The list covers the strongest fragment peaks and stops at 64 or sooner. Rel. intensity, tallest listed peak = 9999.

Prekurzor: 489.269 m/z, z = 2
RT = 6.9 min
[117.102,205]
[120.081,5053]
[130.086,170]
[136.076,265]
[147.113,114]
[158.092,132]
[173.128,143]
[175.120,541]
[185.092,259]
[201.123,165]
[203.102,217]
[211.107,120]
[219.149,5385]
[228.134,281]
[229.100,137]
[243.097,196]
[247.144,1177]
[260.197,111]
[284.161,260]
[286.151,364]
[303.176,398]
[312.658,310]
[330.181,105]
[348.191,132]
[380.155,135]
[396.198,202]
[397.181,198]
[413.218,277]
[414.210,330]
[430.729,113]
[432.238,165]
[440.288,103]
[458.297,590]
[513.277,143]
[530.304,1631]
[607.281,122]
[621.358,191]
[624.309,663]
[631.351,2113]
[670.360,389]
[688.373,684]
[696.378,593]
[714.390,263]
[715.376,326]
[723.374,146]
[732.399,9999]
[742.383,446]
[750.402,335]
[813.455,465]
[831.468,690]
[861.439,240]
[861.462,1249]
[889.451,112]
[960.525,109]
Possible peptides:
1) VQEYPTLK [almost certain, 99%]
Mods: none
Cleavages seen: 5 of 7
Interpreted peaks:
130.086: y1-NH3
136.076: immonium Y
147.113: y1
211.107: b2-NH3
228.134: b2
260.197: y2
430.729: y7-H2O²⁺
440.288: y4-H2O
458.297: y4
621.358: y5
732.399: y6-H2O
750.402: y6
861.439: y7-NH3

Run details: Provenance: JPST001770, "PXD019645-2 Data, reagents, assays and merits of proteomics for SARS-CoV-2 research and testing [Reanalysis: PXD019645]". Cell line proteomes, deep-scale with peptide fractionation; LC-MS/MS on an Orbitrap Fusion Lumos; reanalysed with MaxQuant. Protein cleavage by trypsin. The measurements were made on Orbitrap Fusion Lumos.